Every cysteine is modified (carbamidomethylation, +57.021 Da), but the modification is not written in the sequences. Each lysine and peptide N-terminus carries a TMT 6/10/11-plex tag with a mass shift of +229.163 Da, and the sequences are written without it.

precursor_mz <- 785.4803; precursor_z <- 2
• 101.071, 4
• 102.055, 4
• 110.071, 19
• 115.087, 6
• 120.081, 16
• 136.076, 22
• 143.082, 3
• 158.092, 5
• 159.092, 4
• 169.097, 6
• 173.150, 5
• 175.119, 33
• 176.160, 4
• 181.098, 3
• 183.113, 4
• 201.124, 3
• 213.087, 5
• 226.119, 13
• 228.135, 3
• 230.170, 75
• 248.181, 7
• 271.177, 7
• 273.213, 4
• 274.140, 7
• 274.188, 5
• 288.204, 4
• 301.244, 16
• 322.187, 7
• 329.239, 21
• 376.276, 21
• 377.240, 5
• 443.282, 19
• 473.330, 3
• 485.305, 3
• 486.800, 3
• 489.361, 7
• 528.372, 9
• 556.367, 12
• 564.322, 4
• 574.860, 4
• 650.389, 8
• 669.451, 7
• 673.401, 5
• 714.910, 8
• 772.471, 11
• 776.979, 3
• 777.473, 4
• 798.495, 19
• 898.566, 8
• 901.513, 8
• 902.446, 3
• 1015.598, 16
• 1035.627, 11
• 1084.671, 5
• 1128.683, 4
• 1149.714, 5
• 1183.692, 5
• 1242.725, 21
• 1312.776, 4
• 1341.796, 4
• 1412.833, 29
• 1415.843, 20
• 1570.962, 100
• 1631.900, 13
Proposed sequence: VNILEVASGAVLR
Confidence in the match: 99%
Close rivals: none found
Chemical formula: C67[13C]4H125N18[15N]O20 | Monoisotopic mass: 1568.9453 Da | Mass error: +0.5 ppm | Matched intensity: 36% | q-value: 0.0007 | Protein: Transducin beta-like protein 3 (TBL3, Q12788) | Species: Homo sapiens | Observed mass: 1568.946 Da | Order taken from the database: A7-A10
Matched peaks: {"E immonium": 102.06, "y1-NH3": 158.09, "y1": 175.12, "int. GAV": 228.14, "tag ion": 230.17, "y2-NH3": 271.18, "y2": 288.20, "a1": 301.24, "b1": 329.24, "b2": 443.28, "a3": 528.37, "b3": 556.37, "b4": 669.45, "y7": 673.40, "y8": 772.47, "b5": 798.50, "y9": 901.51, "b10": 1183.69}

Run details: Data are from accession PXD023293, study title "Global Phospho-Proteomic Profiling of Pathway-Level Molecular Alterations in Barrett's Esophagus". Species sampled: Homo sapiens. Conditions of this sample: material: esophageal biopsy; multiplexed: Barrett's esophagus, paired adjacent normal and non-Barrett's control biopsies. enzyme=trypsin. Instrument of acquisition: Q Exactive HF-X. These are deconvoluted peaks, so an ion of higher charge, the precursor included, can appear at its 1+ m/z.